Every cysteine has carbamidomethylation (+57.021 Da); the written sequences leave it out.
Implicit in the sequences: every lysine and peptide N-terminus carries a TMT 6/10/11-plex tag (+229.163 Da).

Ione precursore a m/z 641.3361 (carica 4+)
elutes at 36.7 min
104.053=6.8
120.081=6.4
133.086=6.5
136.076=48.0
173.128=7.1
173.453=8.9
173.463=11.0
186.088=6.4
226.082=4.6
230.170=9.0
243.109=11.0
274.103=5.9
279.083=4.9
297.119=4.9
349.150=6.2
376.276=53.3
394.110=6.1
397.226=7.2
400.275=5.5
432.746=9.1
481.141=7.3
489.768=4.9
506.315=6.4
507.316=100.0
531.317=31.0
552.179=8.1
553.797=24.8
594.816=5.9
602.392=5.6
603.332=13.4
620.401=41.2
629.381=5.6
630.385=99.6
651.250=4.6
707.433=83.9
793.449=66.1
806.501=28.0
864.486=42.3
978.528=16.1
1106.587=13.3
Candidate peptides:
1. GLMVYANQVASDMM[Oxidation]VSLMK | 0.50
2. GLMVYANQVASDM[Oxidation]MVSLMK | 0.50
Neutral mass: 2561.315 Da
What each peak is for the leading candidate:
104.053,immonium M
136.076,immonium Y
186.088,int AN
230.170,tag ion
243.109,int NQ
274.103,int ASD
279.083,int MM[Oxidation]
349.150,int YAN
376.276,y_1
394.110,int DMM[Oxidation]
400.275,b_2
481.141,int SDMM[Oxidation]
507.316,y_2
531.317,b_3
602.392,y_3-H2O
620.401,y_3
630.385,b_4
707.433,y_4
793.449,b_5
806.501,y_5
864.486,b_6
978.528,b_7
1106.587,b_8

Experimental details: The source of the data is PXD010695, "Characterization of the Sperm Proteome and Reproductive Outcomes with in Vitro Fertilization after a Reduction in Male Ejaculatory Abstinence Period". Sample source (organism): Homo sapiens. Sample conditions: material: sperm from semen; clinical group: normal. enzyme=trypsin. Fragmentation by HCD; spectra measured on Orbitrap Fusion.